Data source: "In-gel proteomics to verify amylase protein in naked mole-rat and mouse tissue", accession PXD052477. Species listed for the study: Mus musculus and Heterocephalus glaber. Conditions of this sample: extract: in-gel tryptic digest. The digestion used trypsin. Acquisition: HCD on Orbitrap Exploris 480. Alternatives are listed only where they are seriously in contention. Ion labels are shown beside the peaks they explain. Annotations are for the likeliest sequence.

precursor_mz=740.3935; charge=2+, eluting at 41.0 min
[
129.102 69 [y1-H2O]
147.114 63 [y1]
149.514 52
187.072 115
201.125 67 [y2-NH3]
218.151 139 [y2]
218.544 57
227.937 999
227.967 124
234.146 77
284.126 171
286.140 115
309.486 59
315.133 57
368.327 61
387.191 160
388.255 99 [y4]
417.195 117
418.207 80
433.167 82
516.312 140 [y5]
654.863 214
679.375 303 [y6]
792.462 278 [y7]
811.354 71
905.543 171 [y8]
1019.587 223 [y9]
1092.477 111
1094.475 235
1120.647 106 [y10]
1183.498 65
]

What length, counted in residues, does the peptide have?
14 amino acid residues.

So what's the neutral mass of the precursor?
1478.772 Da. Working: subtract the proton mass 1.00728 from the m/z, then multiply by 2.

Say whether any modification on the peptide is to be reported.
No, there is none to report.

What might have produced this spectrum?
1. GSNTTNLLYQAVAK (99%)

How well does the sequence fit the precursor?
Calculated m/z 740.3937 implies an error of -0.3 ppm.

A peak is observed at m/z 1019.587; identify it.
m/z 1019.587 is identified as y9, representing the last 9 residues (NLLYQAVAK), charge 1+.

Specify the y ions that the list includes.
y1, y2, y4, y5, y6, y7, y8, y9 and y10.